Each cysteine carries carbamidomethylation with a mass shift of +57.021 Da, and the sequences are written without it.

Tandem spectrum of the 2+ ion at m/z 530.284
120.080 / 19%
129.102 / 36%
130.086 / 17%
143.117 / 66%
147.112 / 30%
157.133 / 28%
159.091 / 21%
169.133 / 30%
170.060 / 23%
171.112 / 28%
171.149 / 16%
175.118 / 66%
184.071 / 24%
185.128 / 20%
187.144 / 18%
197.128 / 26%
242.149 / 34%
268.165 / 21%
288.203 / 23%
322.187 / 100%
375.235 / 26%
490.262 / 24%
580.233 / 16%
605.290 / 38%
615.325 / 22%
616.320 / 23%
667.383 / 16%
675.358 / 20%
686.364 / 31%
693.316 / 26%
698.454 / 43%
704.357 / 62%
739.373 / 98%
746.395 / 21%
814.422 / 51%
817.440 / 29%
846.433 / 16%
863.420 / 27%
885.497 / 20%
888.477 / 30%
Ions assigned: 175.118 y1; 288.203 y2; 375.235 y3; 675.358 y6; 746.395 y7; 159.091 W immonium
Peptide call: AELAGGWSIR
Probability correct: 90%
Elemental formula: C47H74N14O14 | Intensity explained: 14% | Cleavages seen: 5 of 9 | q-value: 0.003 | Protein's organism: Mycobacterium tuberculosis | Measured neutral mass: 1058.553 Da | Order taken from the database: A1-L3, G5-W7
Likely co-fragmented peptide: GLALVDDVTR, charge 2, m/z 529.80; its peaks: 171.112 b2; 242.149 b3; 490.262 y4; 605.290 y5; 704.357 y6; 817.440 y7; 888.477 y8

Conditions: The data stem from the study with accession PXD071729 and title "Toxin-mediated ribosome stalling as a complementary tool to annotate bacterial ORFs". The sample was obtained from Mycobacterium tuberculosis H37Rv. Proteolysis was carried out with trypsin. These spectra were measured on Orbitrap Eclipse.